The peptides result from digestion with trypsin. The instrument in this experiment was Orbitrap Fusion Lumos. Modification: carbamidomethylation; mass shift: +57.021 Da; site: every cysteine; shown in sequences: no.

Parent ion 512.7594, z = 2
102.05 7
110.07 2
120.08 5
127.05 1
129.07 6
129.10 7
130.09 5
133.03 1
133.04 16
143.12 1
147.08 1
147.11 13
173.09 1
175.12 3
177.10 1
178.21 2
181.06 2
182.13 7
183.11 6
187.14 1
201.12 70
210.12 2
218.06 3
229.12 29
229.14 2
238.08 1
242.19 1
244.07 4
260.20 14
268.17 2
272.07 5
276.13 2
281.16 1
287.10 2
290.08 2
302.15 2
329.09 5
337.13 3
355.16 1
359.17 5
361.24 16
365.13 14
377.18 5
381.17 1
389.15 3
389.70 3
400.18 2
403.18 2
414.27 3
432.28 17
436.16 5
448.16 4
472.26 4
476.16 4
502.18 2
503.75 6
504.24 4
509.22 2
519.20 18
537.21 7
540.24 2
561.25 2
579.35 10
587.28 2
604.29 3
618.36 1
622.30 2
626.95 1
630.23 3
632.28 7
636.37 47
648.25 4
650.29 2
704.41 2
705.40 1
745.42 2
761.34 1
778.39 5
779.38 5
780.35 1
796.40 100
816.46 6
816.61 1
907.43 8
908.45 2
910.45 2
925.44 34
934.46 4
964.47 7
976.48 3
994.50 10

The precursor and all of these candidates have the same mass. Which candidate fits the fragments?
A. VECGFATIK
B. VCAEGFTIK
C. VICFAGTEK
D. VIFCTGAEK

Pick A, VECGFATIK.

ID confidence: confident, 99%
Ions assigned: 102.05 -> Imm-E | 120.08 -> Imm-F | 129.10 -> y1-H2O | 130.09 -> y1-NH3 | 133.04 -> Imm-C(cam) | 147.11 -> y1 | 173.09 -> int(AT) | 201.12 -> a2 | 218.06 -> int(CG) | 229.12 -> b2 | 242.19 -> y2-H2O | 260.20 -> y2 | 272.07 -> int(EC-H2O) | 276.13 -> int(GFA) | 290.08 -> int(EC) | 361.24 -> y3 | 365.13 -> int(CGF) | 377.18 -> int(GFAT) | 389.15 -> b3 | 389.70 -> y7-H2O 2+ | 414.27 -> y4-H2O | 432.28 -> y4 | 436.16 -> int(CGFA) | 503.75 -> parent-H2O 2+ | 504.24 -> parent-NH3 2+ | 579.35 -> y5 | 618.36 -> y6-H2O | 636.37 -> y6 | 778.39 -> y7-H2O | 796.40 -> y7 | 907.43 -> y8-H2O | 925.44 -> y8